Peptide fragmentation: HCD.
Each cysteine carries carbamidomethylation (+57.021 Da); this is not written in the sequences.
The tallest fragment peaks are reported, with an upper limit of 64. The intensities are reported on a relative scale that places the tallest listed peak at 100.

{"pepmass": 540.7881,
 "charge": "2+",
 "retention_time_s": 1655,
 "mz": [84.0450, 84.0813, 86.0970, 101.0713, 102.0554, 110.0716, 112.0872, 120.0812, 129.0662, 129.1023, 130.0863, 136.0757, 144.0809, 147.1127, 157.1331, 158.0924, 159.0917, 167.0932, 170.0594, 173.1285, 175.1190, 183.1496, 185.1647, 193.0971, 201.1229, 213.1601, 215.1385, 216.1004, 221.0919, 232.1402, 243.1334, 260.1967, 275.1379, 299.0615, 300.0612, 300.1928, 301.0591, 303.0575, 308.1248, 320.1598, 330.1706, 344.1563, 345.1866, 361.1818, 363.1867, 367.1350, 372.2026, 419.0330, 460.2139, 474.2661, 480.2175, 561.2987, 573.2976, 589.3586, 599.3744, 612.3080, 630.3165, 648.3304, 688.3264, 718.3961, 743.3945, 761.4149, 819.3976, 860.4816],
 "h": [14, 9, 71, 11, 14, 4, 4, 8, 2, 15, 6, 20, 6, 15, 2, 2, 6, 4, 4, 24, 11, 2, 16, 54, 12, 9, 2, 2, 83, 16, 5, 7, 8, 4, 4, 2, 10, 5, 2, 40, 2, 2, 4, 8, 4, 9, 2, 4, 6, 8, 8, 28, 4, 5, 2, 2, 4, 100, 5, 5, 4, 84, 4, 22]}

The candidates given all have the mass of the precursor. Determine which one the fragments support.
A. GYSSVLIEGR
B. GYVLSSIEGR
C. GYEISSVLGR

Option: B; peptide: GYVLSSIEGR.

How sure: 99%
Matched peaks: 84.0450 imm E-H2O, 86.0970 imm L/I, 102.0554 imm E, 112.0872 imm R-NH3, 136.0757 imm Y, 158.0924 y1-NH3, 173.1285 internal LS-CO, 175.1190 y1, 185.1647 internal VL-CO, 193.0971 a2, 201.1229 internal LS, 213.1601 internal VL, 215.1385 internal IE-CO, 221.0919 b2, 232.1402 y2, 243.1334 internal IE, 300.1928 internal VLS, 320.1598 b3, 344.1563 y3-NH3, 361.1818 y3, 372.2026 y7-H2O²⁺, 474.2661 y4, 561.2987 y5, 630.3165 y6-H2O, 648.3304 y6, 761.4149 y7, 860.4816 y8